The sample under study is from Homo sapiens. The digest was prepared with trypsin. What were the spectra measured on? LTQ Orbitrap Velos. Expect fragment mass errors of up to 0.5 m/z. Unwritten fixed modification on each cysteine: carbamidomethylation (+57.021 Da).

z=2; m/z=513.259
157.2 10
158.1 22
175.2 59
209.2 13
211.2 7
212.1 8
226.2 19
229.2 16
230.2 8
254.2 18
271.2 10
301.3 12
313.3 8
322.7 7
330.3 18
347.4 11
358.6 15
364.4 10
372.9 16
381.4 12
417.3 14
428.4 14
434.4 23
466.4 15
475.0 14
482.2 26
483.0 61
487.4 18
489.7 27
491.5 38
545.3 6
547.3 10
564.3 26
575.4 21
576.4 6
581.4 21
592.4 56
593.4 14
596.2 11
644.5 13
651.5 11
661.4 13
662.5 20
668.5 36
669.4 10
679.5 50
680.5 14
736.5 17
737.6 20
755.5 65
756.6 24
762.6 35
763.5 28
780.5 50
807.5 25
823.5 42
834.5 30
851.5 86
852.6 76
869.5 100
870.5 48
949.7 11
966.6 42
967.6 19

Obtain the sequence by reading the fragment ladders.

A neutral mass of 1024.503 Da follows from the precursor at m/z 513.259 with charge 2+.

Reading the y ions from the C-terminus, with water plus a proton (19.018) as the start:
y1 175.2: +156.2 = R
y3 347.4: +172.2 = a gap (could be A + T, or D + G, in either order)
y4 434.4: +87.0 = S
y5 581.4: +147.0 = F
y6 668.5: +87.1 = S
y7 755.5: +87.0 = S
y8 869.5: +114.0 = N
From the final y ion to the full peptide (MH+): 156.0 = R

From a start of one proton (1.007), the b ions read from the N-terminal end:
b2 271.2: +270.2 = a gap (could be N + R, in either order)
b? 592.4: +321.2 = a gap that this step does not resolve
b? 679.5: +87.1 = S
b? 780.5: +101.0 = T
b? 851.5: +71.0 = A
Remainder from the last b ion to MH+ minus water: 156.0 = R

The matched peptide is RNSSFSTAR, calculated mass 1024.505 Da.

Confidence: 0.99
Peak labels: {"175.2": "y1", "347.4": "y3", "434.4": "y4", "581.4": "y5", "668.5": "y6", "755.5": "y7", "869.5": "y8", "271.2": "b2", "592.4": "b5", "679.5": "b6", "780.5": "b7", "851.5": "b8", "157.2": "y1-H2O", "229.2": "y2-NH3", "254.2": "b2-NH3", "575.4": "b5-NH3", "661.4": "b6-H2O", "662.5": "b6-NH3", "834.5": "b8-NH3", "330.3": "a3 or y3-NH3", "651.5": "a6 or y6-NH3", "576.4": "b5-NH3 13C", "593.4": "b5 13C", "669.4": "y6 13C", "680.5": "b6 13C", "756.6": "y7 13C", "870.5": "y8 13C"}